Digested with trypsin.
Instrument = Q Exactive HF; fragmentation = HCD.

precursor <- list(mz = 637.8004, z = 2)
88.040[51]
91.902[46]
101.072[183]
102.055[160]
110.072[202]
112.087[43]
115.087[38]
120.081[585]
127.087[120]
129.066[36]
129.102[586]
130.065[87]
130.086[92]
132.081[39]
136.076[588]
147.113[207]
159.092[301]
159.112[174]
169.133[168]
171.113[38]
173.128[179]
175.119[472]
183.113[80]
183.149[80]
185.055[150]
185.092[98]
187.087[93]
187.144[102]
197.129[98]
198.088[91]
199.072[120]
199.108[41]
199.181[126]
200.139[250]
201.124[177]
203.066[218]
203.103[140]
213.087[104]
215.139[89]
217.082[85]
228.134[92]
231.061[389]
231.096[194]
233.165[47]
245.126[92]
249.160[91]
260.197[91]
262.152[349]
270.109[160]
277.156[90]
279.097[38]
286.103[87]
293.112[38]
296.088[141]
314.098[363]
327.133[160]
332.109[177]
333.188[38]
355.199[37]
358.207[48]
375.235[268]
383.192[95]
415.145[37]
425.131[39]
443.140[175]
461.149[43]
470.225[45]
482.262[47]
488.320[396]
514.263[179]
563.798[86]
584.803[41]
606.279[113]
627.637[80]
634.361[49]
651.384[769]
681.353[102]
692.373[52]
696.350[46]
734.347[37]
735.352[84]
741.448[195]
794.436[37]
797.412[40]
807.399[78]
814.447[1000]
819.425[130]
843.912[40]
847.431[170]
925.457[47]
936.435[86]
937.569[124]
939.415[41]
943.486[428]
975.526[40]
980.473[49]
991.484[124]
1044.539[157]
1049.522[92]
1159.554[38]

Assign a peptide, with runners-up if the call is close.
* DDTEYYLLSR - 0.99

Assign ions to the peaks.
{"y1": 175.119, "y2": 262.152, "y3": 375.235, "y4": 488.320, "y5": 651.384, "y6": 814.447, "y7": 943.486, "y8": 1044.539, "y9": 1159.554, "b2": 231.061, "b3": 332.109, "b4": 461.149, "y2-NH3": 245.126, "y3-NH3": 358.207, "y5-NH3": 634.361, "y6-NH3": 797.412, "y8-NH3²⁺": 514.263, "b3-H2O": 314.098, "b4-H2O": 443.140, "a1": 88.040, "a2": 203.066, "internal LS-CO": 173.128, "internal LS-H2O": 183.113, "internal DT-H2O": 199.072, "internal LS": 201.124, "internal TE-CO": 203.103, "internal TE-H2O": 213.087, "internal DT": 217.082, "internal TE": 231.096, "internal YL-CO": 249.160, "internal YL": 277.156, "internal EY": 293.112, "internal YY": 327.133, "imm(E)": 102.055, "imm(R-NH3)": 112.087, "imm(Y)": 136.076}

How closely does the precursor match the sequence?
With a calculated m/z of 637.7986, the error comes to +2.8 ppm.